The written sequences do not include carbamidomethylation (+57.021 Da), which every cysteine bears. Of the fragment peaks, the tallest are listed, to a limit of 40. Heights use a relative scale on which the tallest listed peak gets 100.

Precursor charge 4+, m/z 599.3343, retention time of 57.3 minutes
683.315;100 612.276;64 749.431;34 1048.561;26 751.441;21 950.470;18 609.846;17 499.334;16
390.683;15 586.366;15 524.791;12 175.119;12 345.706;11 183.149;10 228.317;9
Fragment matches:
175.119  y1+ +R
499.334  y4+ +PVK
586.366  y5+ +S
749.431  y6+ +Y
524.791  y9++ +DAL
609.846  y11++ +AV
751.441  y14++ +GLI
612.276  b5+
683.315  b6+ +A
390.683  b7++ +P
950.470  b9+ +IG
Putative peptide: NRPEDAPIGLIAVDALYSPVKR 0.99
Modified residues: none; Calculated monoisotopic mass: 2393.3067 Da; Precursor error: +0.6 ppm; Share of listed intensity explained: 85%; From protein: DNA-directed RNA polymerase subunit alpha (rpoA, B8H4F8); Organism: Caulobacter vibrioides; Precursor neutral mass: 2393.308 Da

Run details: The sample analysed here came from Caulobacter vibrioides. Sample details: strain: NA1000 derivative; material: cells; extract: anti-FLAG co-immunoprecipitation after formaldehyde crosslinking. Enzyme: trypsin. Which instrument and fragmentation? Q Exactive Plus and HCD.